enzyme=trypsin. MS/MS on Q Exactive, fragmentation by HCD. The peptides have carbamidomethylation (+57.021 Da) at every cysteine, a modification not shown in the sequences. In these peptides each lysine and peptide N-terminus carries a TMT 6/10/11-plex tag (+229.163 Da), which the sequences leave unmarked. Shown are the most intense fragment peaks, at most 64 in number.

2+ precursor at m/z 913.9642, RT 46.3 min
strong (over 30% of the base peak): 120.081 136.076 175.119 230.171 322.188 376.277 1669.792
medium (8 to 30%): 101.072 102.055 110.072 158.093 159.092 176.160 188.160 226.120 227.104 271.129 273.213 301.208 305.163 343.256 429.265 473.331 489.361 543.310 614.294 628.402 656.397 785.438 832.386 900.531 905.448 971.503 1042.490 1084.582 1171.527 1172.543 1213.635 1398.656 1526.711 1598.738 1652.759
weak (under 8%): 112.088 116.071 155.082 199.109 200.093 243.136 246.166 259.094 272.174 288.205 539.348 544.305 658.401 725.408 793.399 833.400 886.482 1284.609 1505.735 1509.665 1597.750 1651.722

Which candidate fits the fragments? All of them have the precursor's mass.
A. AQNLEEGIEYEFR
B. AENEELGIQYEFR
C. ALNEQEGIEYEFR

A, i.e. AQNLEEGIEYEFR. For the b and y ions, the match counts are 17 for A, 7 for B and 11 for C.

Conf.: 0.99
Peak identities:
175.12 y1
322.19 y2
614.29 y4
1042.49 y8
1171.53 y9
1284.61 y10
1398.66 y11
1526.71 y12
301.21 b1
429.27 b2
543.31 b3
656.40 b4
785.44 b5
971.50 b7
1084.58 b8
1213.64 b9
1505.74 b11
158.09 y1-NH3
305.16 y2-NH3
273.21 a1
628.40 a4
905.45 prec-NH3++
243.14 int. LE
259.09 int. EE
101.07 Imm-Q
102.06 Imm-E
112.09 Imm-R-NH3
120.08 Imm-F
136.08 Imm-Y
230.17 intact tag